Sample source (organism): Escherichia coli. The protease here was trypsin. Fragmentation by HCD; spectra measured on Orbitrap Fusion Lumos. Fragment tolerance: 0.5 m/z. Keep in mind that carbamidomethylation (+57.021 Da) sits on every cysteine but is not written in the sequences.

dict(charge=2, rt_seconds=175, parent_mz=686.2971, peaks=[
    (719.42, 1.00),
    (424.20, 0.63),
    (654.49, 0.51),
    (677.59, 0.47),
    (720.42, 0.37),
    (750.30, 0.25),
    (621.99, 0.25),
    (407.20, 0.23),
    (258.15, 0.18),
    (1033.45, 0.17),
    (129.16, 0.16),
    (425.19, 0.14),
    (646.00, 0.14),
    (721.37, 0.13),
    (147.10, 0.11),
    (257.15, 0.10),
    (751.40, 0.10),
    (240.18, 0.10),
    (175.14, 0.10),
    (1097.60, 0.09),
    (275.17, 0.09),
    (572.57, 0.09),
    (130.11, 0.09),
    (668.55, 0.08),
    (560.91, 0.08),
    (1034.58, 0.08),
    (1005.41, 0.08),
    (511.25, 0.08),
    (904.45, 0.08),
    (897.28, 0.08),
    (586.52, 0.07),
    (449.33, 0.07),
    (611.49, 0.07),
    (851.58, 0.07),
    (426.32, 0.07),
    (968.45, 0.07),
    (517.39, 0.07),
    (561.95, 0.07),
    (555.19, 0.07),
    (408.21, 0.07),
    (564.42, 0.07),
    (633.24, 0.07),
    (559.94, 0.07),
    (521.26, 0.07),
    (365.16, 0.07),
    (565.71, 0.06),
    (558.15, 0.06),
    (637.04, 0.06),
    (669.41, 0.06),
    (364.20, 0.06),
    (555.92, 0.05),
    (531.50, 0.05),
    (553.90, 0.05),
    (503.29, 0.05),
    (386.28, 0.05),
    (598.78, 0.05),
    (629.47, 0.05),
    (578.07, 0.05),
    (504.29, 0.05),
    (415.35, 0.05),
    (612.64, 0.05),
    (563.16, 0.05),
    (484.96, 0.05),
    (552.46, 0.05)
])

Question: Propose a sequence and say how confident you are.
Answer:
* REEYGDM(ox)AEQK, probability 99%

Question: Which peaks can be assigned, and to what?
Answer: 129.16 [a1 or y1-H2O], 147.10 [y1], 257.15 [y2-H2O], 258.15 [a2 or y2-NH3], 275.17 [y2], 386.28 [y3-H2O], 677.59 [parent-H2O^2], 750.30 [b6], 751.40 [b6+i], 897.28 [b7], 968.45 [b8]

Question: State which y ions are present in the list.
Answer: y1 and y2.

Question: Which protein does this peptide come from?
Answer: Serine transporter SdaC (sdaC, P0AAD7), residues 236 to 246.

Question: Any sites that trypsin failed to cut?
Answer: Yes: after R1 (1 in all).

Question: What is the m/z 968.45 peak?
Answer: The identity of the m/z 968.45 peak is b8: the first 8 residues (REEYGDMA), charge 1+.